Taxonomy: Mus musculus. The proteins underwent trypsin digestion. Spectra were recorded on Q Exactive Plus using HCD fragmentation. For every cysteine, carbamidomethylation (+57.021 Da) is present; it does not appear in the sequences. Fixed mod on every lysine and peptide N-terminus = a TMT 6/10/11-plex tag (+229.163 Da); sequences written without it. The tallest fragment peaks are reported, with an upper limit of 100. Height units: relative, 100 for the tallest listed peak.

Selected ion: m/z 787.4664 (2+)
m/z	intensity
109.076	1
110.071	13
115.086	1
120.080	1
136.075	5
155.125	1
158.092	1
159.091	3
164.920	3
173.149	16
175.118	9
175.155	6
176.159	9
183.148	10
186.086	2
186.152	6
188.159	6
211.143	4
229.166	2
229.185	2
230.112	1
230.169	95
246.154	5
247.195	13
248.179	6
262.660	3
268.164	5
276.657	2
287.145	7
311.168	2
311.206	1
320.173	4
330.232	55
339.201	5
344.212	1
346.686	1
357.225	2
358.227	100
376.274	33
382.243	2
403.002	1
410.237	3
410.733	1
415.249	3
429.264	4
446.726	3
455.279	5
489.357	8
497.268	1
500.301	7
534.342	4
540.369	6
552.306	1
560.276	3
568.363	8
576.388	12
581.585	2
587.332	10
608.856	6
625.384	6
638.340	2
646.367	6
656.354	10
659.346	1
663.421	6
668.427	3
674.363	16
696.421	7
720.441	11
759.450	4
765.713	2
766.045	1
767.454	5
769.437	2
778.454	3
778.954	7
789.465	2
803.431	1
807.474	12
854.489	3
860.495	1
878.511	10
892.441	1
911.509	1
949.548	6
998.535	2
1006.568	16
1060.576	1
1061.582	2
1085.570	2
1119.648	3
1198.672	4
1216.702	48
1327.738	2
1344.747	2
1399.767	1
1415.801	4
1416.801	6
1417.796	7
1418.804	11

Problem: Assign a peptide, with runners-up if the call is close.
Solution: QPLGAASGSSLK
Probability: 99%

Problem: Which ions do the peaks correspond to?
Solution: {"b1": 358.227, "whole tag": 230.169, "a1": 330.232, "y11": 1216.702, "y1": 376.274, "y9": 1006.568, "y3": 576.388, "y6": 807.474, "y5": 720.441, "y7": 878.511, "int. PL-CO": 183.148, "y2": 489.357, "b3": 568.363, "b5": 696.421, "precursor-NH3++": 778.954, "b4": 625.384, "y8": 949.548, "a3": 540.369, "y11++": 608.856, "y4": 663.421, "int. PLGA": 339.201, "int. PLG": 268.164, "b2": 455.279, "b6": 767.454, "int. PL": 211.143, "a5": 668.427, "int. PLGAA": 410.237, "y10": 1119.648, "b7": 854.489, "precursor-H2O++": 778.454, "b9": 998.535, "y6-H2O": 789.465, "b10": 1085.570, "b8": 911.509, "int. AAS": 230.112, "y7-H2O": 860.495, "int. PLGAAS": 497.268}

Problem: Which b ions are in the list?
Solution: b1, b2, b3, b4, b5, b6, b7, b8, b9 and b10.

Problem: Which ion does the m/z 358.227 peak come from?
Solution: At m/z 358.227 the ion is b1, which denotes the first residue (Q), charge 1+.

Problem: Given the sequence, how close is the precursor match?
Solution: Theoretical m/z 787.4693; mass error -3.7 ppm.